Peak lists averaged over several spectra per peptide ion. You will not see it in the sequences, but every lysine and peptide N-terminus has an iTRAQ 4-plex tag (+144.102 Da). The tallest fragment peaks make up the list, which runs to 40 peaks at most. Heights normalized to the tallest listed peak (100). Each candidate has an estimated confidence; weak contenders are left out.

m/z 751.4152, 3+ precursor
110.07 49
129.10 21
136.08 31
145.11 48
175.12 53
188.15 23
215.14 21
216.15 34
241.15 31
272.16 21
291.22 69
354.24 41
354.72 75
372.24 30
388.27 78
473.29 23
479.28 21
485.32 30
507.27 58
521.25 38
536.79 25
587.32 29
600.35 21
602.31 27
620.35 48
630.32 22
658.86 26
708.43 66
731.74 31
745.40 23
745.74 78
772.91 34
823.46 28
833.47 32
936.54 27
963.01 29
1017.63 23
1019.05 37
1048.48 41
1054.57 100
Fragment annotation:
y1 +R: 175.12
y4 +FNK: 708.43
y4++: 354.72
y5 +D: 823.46
y6 +L: 936.54
y12++: 833.47
y15++ +LEE: 1019.05
b1 +A: 216.15
b4 +LEE: 587.32
b8++: 536.79
b9++ +M: 602.31
b10++ +I: 658.86
b12++ +LD: 772.91
b8-H2O: 1054.57
a1: 188.15
precursor-NH3+++: 745.74
cleaved tag: 145.11
Likeliest peptide: ALEELRSEMILDFNKR 99%
Elemental formula: C93[13C]6H166N26[15N]2O29S
Bonds covered: 8 of 15
Order not fixed by the main ion series: L2-E4, L5-E8, F13-K15

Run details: The sample is from Plasmodium falciparum. The peptide ions were fragmented by HCD.